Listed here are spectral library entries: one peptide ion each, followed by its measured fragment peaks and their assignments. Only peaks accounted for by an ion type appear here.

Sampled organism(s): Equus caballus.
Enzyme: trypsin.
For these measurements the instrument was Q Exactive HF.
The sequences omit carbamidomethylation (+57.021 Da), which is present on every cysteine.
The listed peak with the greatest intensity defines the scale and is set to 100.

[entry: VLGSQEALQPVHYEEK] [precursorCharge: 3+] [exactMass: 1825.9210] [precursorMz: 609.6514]
#m/z, relative abundance, Annotation
130.0863, 14, y1-NH3
136.0757, 18, imm(Y)
143.1181, 6, int(LG-CO)
145.0609, 6, int(GS)
147.1130, 15, y1
171.1127, 7, int(LG)
185.1650, 100, a2
198.0875, 6, int(SQ-H2O)
201.0868, 7, int(EA)
203.1028, 7, y3^2+
213.1598, 21, b2
216.0980, 16, int(SQ)
226.1184, 4, int(QP)
242.1492, 5, int(LQ)
258.1084, 13, int(QE)
258.1443, 15, y2-H2O
273.1190, 4, int(GSQ)
276.1551, 5, y2
301.1289, 7, int(HY)
313.1868, 6, int(ALQ)
329.1464, 5, int(QEA)
334.1872, 6, int(PVH)
402.1647, 6, int(GSQE)
568.2639, 21, y4
626.2931, 4, int(PVHYE)
687.3105, 5, y5-H2O
705.3198, 24, y5
755.3346, 5, int(PVHYEE)
883.4226, 7, y7-H2O
901.4410, 61, y7
1012.4738, 25, y8-NH3
1142.5887, 14, y9
1213.6191, 7, y10
ID confidence: 0.99

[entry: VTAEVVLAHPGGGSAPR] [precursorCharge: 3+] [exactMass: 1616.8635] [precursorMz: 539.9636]
#m/z, relative abundance, Annotation
141.0663, 4, int(SA-H2O)
145.0976, 15, int(TA-CO)
155.0820, 12, int(PG)
159.0770, 9, int(SA)
171.1497, 7, int(VV-CO)
173.0927, 19, int(TA)
173.1290, 32, a2
175.1197, 18, y1
181.1091, 7, int(AH-CO)
183.1136, 31, b2-H2O
199.1444, 4, int(VV)
201.0875, 24, int(AE)
201.1239, 21, b2
209.1039, 10, int(AH)
213.1607, 4, int(VL)
229.1191, 8, int(EV)
235.1201, 4, int(HP)
254.1506, 12, b3-H2O
255.1458, 4, y2-NH3
272.1735, 3, y2
300.1559, 15, int(AEV)
302.1361, 12, int(TAE)
312.2295, 3, int(VVL)
322.1887, 11, int(LAH)
328.1869, 3, int(EVV)
401.2034, 7, b4
544.2856, 4, y6
601.3038, 14, y7
698.3597, 100, y8
835.4185, 30, y9
906.4565, 23, y10
1019.5405, 16, y11
1118.6068, 8, y12
ID confidence: 0.99

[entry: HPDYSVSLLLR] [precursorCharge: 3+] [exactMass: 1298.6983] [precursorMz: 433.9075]
#m/z, relative abundance, Annotation
136.0760, 18, imm(Y)
158.0929, 9, y1-NH3
173.1290, 63, int(SL-CO)
175.1197, 96, y1
199.1812, 46, int(LL-CO)
201.1239, 20, int(SL)
213.0875, 20, int(PD)
227.1765, 15, int(LL)
235.1196, 49, b2
271.1773, 17, y2-NH3
288.2039, 43, y2
332.1360, 70, b3-H2O
384.2610, 12, y3-NH3
401.2886, 100, y3
463.1847, 8, int(PDYS)
513.2098, 18, b4
514.3736, 45, y4
582.2310, 41, b5-H2O
600.2436, 44, b5
601.4041, 92, y5
ID confidence: 0.99

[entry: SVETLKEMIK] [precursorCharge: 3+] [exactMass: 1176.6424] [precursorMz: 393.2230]
#m/z, relative abundance, Annotation
130.0868, 26, y1-NH3
147.1134, 24, y1
159.1134, 100, a2
187.1083, 8, b2
187.1451, 8, int(TL-CO)
201.1240, 14, int(VE-CO)
203.1030, 5, int(ET-CO)
213.0878, 7, int(ET-H2O)
215.1397, 1, int(TL)
229.1191, 4, int(VE)
231.0983, 4, int(ET)
233.0953, 1, int(EM-CO)
240.1349, 3, int(KE-H2O)
242.1872, 4, y2-H2O
243.1682, 1, y2-NH3
258.1460, 3, int(KE)
260.1978, 6, y2
261.0910, 3, int(EM)
389.1855, 2, int(KEM)
391.2383, 5, y3
431.7589, 1, y7^2+
472.2770, 3, int(ETLK)
487.2737, 1, y8-H2O^2+
502.2705, 9, y4-H2O
520.2804, 7, y4
648.3779, 13, y5
761.4643, 7, y6
862.5057, 3, y7
ID confidence: 0.99

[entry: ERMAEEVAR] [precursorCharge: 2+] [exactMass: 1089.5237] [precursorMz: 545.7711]
#m/z, relative abundance, Annotation
158.0929, 24, y1-NH3
175.1195, 100, y1
229.1303, 13, y2-NH3
246.1562, 11, y2
269.1245, 15, b2-NH3
286.1509, 7, b2
345.2254, 12, y3
603.3124, 11, y5
674.3470, 26, y6
746.3150, 31, b6
805.3873, 48, y7
845.3871, 11, b7
ID confidence: 0.99

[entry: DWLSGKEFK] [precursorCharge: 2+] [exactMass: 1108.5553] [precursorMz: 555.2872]
#m/z, relative abundance, Annotation
130.0867, 53, y1-NH3
147.1132, 63, y1
159.0921, 22, imm(W)
255.1466, 5, int(SGK-H2O)
273.1562, 11, int(SGK)
274.1194, 100, a2
284.1038, 29, b2-H2O
294.1821, 19, y2
302.1145, 41, b2
402.1996, 13, int(SGKE)
405.2131, 11, y3-H2O
423.2247, 6, y3
608.3414, 6, y5
695.3733, 36, y6
808.4576, 32, y7
ID confidence: 0.99